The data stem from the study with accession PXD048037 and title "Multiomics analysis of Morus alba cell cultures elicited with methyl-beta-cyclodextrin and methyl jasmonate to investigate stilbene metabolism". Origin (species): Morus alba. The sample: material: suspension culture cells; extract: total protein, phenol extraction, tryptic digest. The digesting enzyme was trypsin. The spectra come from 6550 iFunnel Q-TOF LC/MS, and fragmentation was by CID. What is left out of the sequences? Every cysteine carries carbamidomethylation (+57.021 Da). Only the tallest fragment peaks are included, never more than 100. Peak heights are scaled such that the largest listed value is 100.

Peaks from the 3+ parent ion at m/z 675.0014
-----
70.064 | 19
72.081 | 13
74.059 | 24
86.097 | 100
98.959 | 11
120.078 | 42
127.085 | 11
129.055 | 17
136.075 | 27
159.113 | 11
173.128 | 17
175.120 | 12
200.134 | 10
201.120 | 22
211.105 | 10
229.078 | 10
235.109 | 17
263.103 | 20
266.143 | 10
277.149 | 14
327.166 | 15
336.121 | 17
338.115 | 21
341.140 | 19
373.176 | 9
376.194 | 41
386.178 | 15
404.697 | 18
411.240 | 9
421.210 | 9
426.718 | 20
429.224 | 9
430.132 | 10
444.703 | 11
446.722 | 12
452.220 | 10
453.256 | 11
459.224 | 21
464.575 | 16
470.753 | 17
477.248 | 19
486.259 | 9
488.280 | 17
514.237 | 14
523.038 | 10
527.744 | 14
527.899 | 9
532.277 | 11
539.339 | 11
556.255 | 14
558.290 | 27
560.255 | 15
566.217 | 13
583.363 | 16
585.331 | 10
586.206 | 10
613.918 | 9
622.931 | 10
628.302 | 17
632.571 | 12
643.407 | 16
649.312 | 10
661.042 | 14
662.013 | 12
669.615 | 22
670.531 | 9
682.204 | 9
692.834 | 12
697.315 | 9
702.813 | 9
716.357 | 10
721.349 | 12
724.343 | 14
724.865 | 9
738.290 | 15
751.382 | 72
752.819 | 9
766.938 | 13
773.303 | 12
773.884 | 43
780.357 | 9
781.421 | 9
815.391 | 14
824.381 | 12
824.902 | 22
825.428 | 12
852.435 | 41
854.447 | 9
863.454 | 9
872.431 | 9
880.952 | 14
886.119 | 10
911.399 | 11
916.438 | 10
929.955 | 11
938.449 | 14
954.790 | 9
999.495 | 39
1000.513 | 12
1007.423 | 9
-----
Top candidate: FDLTVGDYLFTPAGDVHR (confidence 99%)
PTMs: none
Molecular formula: C93H135N23O28
Calculated monoisotopic mass: 2021.9847 Da
Matched intensity: 43%
Bonds covered: 11 of 17
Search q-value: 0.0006
Order not shown by the fragments: G6-Y8, P12-D15, V16-H17
Peak annotations: y1 175.12, y3 411.24, y7 751.38, y8 852.44, y8++ 426.72, y9 999.50, y13++ 724.34, y14++ 773.88, y16++ 880.95, y17++ 938.45, b2 263.10, b3 376.19, b8 911.40, y15-H2O++ 815.39, y16-NH3++ 872.43, y17-NH3++ 929.96, b4-H2O 459.22, b5-H2O 558.29, a2 235.11, internal TPAG 327.17, imm. P 70.06, imm. V 72.08, imm. T 74.06, imm. L/I 86.10, imm. F 120.08, imm. Y 136.08